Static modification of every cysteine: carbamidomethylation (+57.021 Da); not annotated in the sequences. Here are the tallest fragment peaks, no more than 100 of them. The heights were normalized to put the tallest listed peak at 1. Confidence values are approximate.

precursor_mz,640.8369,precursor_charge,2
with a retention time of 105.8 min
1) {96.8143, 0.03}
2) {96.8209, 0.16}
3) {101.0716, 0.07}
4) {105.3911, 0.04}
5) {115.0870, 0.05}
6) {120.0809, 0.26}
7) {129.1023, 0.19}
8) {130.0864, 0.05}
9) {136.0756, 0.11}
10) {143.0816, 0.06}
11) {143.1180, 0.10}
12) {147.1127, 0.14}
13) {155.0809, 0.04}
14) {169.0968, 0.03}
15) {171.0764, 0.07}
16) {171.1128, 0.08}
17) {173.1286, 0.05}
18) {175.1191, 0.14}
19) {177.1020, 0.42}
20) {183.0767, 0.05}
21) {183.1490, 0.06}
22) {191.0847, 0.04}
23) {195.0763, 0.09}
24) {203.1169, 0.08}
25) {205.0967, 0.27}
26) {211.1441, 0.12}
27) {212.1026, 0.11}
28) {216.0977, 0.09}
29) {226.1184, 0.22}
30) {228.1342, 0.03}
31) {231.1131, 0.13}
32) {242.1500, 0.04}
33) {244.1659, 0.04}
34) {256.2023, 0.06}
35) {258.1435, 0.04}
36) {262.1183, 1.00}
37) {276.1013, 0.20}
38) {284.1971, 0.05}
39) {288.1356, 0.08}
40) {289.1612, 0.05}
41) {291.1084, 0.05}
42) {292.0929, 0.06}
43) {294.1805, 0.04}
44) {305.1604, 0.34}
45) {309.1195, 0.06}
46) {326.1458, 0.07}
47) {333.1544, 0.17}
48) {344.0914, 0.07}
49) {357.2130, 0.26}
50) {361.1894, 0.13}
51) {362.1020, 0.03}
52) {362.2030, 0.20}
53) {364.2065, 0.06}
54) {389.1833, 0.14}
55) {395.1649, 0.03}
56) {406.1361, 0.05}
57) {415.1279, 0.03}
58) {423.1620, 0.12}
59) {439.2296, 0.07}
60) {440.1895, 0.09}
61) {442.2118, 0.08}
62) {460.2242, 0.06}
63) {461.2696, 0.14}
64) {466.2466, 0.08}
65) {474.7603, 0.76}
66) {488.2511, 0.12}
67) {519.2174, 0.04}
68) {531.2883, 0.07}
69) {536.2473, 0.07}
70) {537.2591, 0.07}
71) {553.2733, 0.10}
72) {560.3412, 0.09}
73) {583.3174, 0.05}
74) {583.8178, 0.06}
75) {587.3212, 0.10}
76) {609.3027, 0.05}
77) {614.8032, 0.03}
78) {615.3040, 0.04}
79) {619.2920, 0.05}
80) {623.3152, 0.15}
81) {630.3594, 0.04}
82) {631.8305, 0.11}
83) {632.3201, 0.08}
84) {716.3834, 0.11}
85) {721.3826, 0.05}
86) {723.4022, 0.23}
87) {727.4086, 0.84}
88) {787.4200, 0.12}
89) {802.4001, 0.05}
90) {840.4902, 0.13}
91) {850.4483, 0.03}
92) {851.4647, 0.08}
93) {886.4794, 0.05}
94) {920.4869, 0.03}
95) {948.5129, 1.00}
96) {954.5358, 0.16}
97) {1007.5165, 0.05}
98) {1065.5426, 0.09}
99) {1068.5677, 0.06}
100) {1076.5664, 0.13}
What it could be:
  GFGAPQYVVSQK	confident, 99%
Monoisotopic mass: 1279.6561 Da; Explained intensity: 53%; Cleavages seen: 9 of 11; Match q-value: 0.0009; Precursor neutral mass: 1279.659 Da
Marked peaks:
y8	948.5129
b3	262.1183
y8 2+	474.7603
a2	177.1020
a4	305.1604
b2	205.0967
imm F	120.0809
y6	723.4022
int. PQ	226.1184
y3	362.2030
y1-H2O	129.1023
b4	333.1544
int. PQY	389.1833
y1	147.1127
y4	461.2696
y10	1076.5664
int. PQYV	488.2511
imm Y	136.0756
prec-H2O 2+	631.8305
int. PQYVV	587.3212
y5	560.3412
int. SQ	216.0977
y7	851.4647
prec-NH3 2+	632.3201
y8-NH3 2+	466.2466
imm Q	101.0716
y1-NH3	130.0864
y2-NH3	258.1435
int. AP	169.0968

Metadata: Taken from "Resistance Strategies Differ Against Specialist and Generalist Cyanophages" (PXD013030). Enzyme: trypsin. Which instrument and fragmentation? Q Exactive and HCD.